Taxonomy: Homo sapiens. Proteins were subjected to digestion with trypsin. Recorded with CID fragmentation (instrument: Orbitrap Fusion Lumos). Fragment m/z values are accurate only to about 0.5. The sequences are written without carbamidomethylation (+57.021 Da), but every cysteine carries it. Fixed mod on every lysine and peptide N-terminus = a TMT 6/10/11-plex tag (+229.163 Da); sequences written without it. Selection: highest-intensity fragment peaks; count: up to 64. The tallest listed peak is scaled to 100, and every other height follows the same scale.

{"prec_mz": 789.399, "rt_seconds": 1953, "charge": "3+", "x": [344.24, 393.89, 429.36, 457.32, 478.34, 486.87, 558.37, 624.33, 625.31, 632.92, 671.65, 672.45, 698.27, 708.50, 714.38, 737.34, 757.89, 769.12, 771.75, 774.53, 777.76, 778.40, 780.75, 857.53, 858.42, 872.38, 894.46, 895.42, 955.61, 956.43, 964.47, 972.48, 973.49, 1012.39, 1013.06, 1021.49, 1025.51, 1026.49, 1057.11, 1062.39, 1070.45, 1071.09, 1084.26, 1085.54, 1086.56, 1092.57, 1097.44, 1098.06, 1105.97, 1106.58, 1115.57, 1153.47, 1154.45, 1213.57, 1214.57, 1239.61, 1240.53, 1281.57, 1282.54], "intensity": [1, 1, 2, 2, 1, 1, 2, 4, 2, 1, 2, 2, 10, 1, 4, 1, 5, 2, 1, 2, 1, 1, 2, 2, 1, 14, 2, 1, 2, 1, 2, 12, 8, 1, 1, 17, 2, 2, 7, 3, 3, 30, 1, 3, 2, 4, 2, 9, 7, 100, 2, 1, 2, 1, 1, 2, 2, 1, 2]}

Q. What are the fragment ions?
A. y6 at 624.33, y9 at 1025.51, y12^2 at 698.27, b2 at 457.32, b3 at 558.37, b7 at 972.48, b8 at 1085.54, b13^2 at 872.38, b16^2 at 1021.49, b17^2 at 1070.45, b18^2 at 1105.97, b7 13C at 973.49, b8 13C at 1086.56

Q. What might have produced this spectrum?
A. {"NITNNADIQQMNRPSNVAH": 0.99}